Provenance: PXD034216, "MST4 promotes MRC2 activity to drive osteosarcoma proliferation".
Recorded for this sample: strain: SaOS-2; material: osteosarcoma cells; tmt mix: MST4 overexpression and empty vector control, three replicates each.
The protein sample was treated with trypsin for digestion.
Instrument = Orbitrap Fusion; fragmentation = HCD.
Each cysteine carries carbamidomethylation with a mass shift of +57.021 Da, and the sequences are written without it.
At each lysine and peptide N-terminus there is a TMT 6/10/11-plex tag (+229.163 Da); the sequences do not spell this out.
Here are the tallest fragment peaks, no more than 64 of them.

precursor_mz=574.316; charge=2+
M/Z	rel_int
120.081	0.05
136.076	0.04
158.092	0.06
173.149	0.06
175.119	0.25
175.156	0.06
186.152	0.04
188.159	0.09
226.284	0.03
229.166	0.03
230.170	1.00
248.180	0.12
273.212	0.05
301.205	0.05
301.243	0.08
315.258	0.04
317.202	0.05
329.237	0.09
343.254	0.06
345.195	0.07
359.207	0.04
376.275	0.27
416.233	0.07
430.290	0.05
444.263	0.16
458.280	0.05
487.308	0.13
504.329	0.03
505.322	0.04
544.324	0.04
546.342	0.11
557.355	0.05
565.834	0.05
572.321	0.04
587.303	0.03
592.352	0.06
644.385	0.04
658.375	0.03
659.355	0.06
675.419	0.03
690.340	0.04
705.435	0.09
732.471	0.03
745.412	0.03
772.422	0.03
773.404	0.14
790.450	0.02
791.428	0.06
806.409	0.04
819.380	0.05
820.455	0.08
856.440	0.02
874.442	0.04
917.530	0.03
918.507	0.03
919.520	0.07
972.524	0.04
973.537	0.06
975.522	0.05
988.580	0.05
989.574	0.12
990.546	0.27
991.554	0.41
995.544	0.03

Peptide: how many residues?
8 residues.

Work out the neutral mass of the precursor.
1146.617 Da, from (m/z − 1.00728) × 2.

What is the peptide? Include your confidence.
VENSNTVR
Match probability: 99%

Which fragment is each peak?
230.170 cleaved tag, 175.119 y1, 773.404 b5, 329.237 b1, 301.243 a1, 659.355 b4, 158.092 y1-17, 430.290 a2, 458.280 b2, 819.380 y7, 544.324 a3, 874.442 b6, 572.321 b3, 856.440 b6-18

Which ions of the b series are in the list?
b1, b2, b3, b4, b5 and b6.

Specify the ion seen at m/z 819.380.
m/z: 819.380 | Ion: y7 | Description: the last 7 residues (ENSNTVR), charge 1+

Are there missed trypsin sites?
The peptide contains none.